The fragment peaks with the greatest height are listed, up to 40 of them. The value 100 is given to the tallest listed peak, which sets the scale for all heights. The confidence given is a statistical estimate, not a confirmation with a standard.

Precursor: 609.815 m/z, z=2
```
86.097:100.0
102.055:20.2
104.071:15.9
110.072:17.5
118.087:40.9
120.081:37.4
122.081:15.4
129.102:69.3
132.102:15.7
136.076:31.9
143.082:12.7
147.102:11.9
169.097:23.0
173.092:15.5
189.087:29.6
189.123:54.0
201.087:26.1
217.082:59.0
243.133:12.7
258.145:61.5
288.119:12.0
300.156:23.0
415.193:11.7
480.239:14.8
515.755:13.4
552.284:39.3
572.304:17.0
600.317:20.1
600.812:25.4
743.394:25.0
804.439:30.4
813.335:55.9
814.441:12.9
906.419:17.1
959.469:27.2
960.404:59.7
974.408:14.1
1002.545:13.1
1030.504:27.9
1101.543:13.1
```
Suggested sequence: SELEKGVSEAAV
Reliability: 90%
Mods: none; Formula: C51H87N13O21; Share of listed intensity explained: 42%; Protein: SR-related and CTD-associated factor 4 (SCAF4, O95104); Location: 1107-1118; Species: Homo sapiens; Stretches of unproven order: S1-E2, L3-V7, S8-E9
Fragment annotation:
y1 118.087
y2 189.123
y10 1002.545
b2 217.082
b7 743.394
b9 959.469
b9 2+ 480.239
b10 1030.504
b10 2+ 515.755
b11 1101.543
a2 189.087
parent-H2O 2+ 600.812
internal SEA 288.119
imm. L/I 86.097
imm. E 102.055

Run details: Organism: Homo sapiens. Enzyme field: none; sample not digested. Run on Q Exactive, fragmented with HCD.